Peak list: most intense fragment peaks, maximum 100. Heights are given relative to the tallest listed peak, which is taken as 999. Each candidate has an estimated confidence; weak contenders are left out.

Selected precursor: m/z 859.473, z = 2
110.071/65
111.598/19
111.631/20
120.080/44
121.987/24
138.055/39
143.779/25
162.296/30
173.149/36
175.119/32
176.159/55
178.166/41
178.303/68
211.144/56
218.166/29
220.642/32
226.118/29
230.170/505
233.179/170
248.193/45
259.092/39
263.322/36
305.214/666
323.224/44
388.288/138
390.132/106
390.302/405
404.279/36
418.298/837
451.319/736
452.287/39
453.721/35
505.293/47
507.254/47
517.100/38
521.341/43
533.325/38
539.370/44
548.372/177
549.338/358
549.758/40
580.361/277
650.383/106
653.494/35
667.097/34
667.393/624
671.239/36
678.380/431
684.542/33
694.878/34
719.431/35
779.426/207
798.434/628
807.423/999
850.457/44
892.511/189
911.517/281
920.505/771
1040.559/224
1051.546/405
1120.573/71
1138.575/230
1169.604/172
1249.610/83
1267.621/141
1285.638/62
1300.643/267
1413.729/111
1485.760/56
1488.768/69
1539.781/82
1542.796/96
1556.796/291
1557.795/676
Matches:
#1 [TMTpro]-LMEEIMSEK[TMTpro] | 99%
PTMs: a TMTpro tag on the N-terminus and a TMTpro tag on K9 | Calculated mass: 1716.9287 Da | Intensity explained: 71% | Bonds covered: 8 of 8 | Protein: Probable ATP-dependent RNA helicase DDX5 (Ddx5, Q61656) | Neutral mass: 1716.931 Da | Residues the ladder does not order: none
Interpreted peaks: 259.092 [internal EE] | 305.214 [tag ion] | 390.132 [internal MEE] | 390.302 [a1] | 418.298 [b1] | 451.319 [y1] | 521.341 [a2] | 549.338 [b2] | 580.361 [y2] | 650.383 [a3] | 667.393 [y3] | 678.380 [b3] | 779.426 [a4] | 798.434 [y4] | 807.423 [b4] | 850.457 [parent-H2O^2+] | 892.511 [a5] | 911.517 [y5] | 920.505 [b5] | 1040.559 [y6] | 1051.546 [b6] | 1120.573 [b7-H2O] | 1138.575 [b7] | 1169.604 [y7] | 1249.610 [b8-H2O] | 1267.621 [b8] | 1300.643 [y8]

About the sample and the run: Sample origin: Mus musculus. Experimental condition: strain: C57BL/6J; genotype: wild type; mixed in run: ages 6, 15, 24 and 30 months. Cleaved with trypsin. Spectra were acquired on Orbitrap Fusion Lumos.